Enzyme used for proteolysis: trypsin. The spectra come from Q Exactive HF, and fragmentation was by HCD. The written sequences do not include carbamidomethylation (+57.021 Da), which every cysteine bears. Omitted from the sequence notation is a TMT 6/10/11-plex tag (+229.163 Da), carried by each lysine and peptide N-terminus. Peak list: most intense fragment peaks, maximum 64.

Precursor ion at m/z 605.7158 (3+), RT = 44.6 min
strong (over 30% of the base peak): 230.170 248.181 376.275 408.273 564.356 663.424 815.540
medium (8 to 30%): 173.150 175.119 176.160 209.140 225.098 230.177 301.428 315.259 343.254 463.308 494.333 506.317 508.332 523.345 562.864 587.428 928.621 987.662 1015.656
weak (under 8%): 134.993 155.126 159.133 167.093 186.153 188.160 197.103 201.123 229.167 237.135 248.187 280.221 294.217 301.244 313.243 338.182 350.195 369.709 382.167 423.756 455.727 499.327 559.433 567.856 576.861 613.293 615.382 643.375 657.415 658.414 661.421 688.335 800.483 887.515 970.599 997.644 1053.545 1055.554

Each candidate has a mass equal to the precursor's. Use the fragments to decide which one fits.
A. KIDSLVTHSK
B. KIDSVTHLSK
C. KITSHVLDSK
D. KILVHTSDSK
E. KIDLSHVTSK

E; KIDLSHVTSK.

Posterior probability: 0.99
Annotated peaks: 230.17 -> cleaved tag, 294.22 -> b1++, 338.18 -> internal LSH, 376.28 -> y1, 408.27 -> b3++, 463.31 -> y2, 499.33 -> b5-H2O++, 508.33 -> b5++, 559.43 -> a1, 564.36 -> y3, 567.86 -> b6-H2O++, 576.86 -> b6++, 587.43 -> b1, 663.42 -> y4, 800.48 -> y5, 815.54 -> b3, 887.52 -> y6, 928.62 -> b4, 987.66 -> a5, 997.64 -> b5-H2O, 1015.66 -> b5